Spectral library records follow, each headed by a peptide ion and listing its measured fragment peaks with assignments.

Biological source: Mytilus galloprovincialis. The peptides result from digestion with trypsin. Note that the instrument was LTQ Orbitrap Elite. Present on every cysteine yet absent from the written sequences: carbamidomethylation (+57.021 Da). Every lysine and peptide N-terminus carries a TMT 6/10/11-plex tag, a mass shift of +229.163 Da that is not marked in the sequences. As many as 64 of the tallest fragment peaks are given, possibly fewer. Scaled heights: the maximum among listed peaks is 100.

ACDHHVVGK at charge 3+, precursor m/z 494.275
110.071:100 "imm. H"
576.265:73 "b3"
713.323:57 "b4"
532.366:49 "y3"
261.269:41
255.261:30
631.434:30 "y4"
433.297:29 "y2"
685.329:27 "a4"
251.248:25
230.170:19 "whole tag"
209.140:13 "internal HV-CO"
504.280:7
376.276:6 "y1"
237.135:5 "internal HV"
695.312:5 "b4-H2O"
822.390:4 "a5"
768.494:4 "y5"
461.238:4 "b2"
301.208:3 "b1"
478.264:3
275.125:3 "internal HH"
444.270:3
669.334:3
253.253:2
1166.628:2
188.159:2
247.130:2 "internal HH-CO"
531.362:2
273.212:2 "a1"
258.098:2
850.383:2 "b5"
356.182:2
433.244:2 "a2"
575.262:2
164.119:2
175.118:2
712.320:2
132.141:1
425.695:1 "b5(2+)"
531.252:1
318.193:1
111.068:1
173.150:1
Estimated probability: 99%

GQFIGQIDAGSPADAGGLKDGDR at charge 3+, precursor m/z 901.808
860.480:100 "b6"
1400.731:89 "b12"
259.274:87
562.316:86 "b3"
257.255:64
675.401:61 "b4"
1088.593:60 "b8"
347.167:54 "y3"
251.247:54
732.423:40 "b5"
1117.614:37 "y9"
832.488:37 "a6"
415.249:36 "b2"
1730.833:32 "y16"
1303.682:31 "b11"
534.323:29 "a3"
230.170:28 "whole tag"
175.119:27 "y1"
973.560:27 "b7"
1383.698:23 "b12-NH3"
1615.814:23 "y15"
1232.635:23 "y10"
1244.614:20
647.405:19 "a4"
1544.768:18 "y14"
1100.580:17 "y9-NH3"
186.087:16 "internal GQ"
1843.910:16 "y17"
1046.575:14 "y8"
287.191:13 "b1"
1216.638:13 "b10"
749.447:12
771.451:12
1587.772:12 "b14 iso1"
1159.628:11 "b9"
963.492:11
960.485:11
1286.665:10 "b11-NH3"
1586.780:10 "b14"
101.071:10 "imm. Q"
1554.335:9
387.254:9 "a2"
1340.695:9
1337.076:9
1732.821:8
120.081:8 "imm. F"
1215.610:8 "y10-NH3"
1747.258:7
744.878:7
1462.695:7
753.172:7
1477.539:7
1276.664:7
1537.095:7
1054.572:7
1486.388:7
1458.678:7
1387.653:7
1436.528:7
1243.628:7
1441.668:7
1285.952:7
1342.093:7
1356.798:6
Estimated probability: 99%